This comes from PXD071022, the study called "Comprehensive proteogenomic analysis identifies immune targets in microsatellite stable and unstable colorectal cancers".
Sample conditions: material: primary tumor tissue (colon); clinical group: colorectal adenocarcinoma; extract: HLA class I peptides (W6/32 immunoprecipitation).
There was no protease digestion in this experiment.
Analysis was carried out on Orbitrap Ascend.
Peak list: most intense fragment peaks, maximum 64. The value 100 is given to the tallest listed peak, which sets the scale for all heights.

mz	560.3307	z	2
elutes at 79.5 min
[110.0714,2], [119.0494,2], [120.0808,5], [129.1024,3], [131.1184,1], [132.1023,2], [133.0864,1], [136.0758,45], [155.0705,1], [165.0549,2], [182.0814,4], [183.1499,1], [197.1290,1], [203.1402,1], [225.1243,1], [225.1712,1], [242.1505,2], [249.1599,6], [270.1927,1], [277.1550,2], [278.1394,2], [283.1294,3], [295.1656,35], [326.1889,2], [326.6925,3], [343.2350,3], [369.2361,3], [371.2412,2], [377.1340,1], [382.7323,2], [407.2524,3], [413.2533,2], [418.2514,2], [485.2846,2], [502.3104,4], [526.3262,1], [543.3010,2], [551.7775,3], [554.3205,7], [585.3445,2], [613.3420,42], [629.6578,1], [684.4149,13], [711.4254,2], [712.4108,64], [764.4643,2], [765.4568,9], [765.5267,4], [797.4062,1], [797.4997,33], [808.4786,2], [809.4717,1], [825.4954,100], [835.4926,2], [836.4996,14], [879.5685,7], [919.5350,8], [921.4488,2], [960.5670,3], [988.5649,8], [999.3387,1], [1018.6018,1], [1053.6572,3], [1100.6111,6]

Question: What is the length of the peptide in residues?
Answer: 9 residues in total.

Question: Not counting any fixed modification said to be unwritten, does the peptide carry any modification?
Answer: Modifications to report: none.

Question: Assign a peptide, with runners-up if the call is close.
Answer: RITNQVIYL [0.99]

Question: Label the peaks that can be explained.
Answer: 132.1023 (y1); 295.1656 (y2); 270.1927 (b2); 371.2412 (b3); 485.2846 (b4); 613.3420 (b5); 712.4108 (b6); 825.4954 (b7); 413.2533 (b7(2+)); 988.5649 (b8); 277.1550 (y2-18); 585.3445 (a5); 684.4149 (a6); 797.4997 (a7); 960.5670 (a8); 136.0758 (imm Y)

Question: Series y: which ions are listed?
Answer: y1 and y2.

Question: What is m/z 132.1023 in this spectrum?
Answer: m/z 132.1023: y1, the last residue (L), charge 1+.

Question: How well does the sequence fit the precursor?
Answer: Error +1.8 ppm vs. calculated m/z 560.3297.